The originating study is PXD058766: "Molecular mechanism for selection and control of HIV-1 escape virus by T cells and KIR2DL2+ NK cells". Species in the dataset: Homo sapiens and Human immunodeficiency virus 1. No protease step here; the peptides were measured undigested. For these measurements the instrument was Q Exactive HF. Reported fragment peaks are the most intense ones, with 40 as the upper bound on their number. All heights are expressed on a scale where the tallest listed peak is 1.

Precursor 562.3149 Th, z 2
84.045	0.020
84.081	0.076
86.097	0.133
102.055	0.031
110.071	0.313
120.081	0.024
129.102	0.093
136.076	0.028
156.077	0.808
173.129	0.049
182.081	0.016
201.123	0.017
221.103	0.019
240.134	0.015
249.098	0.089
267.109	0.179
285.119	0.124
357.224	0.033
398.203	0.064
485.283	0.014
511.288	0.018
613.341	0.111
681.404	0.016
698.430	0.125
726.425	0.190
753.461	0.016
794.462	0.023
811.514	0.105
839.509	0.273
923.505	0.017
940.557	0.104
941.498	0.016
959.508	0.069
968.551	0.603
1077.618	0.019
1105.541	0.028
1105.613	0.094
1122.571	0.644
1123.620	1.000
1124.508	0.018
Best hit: SIRQQILEH (prob. 0.99)
Calculated mass: 1122.6146 Da
Share of listed intensity explained: 77%
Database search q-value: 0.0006
Species: Homo sapiens
Precursor neutral mass: 1122.615 Da
Order taken from the database: S1-I2
Ions assigned:
y1+: 156.077
y2+: 285.119
y3+: 398.203
y4+: 511.288
y7+: 923.505
b2+: 201.123
b3+: 357.224
b4+: 485.283
b5+: 613.341
b6+: 726.425
b7+: 839.509
b8+: 968.551
y2-H2O+: 267.109
a2+: 173.129
a6+: 698.430
a7+: 811.514
a8+: 940.557
prec+: 1123.620
imm(E-H2O): 84.045
imm(L/I): 86.097
imm(E): 102.055
imm(H): 110.071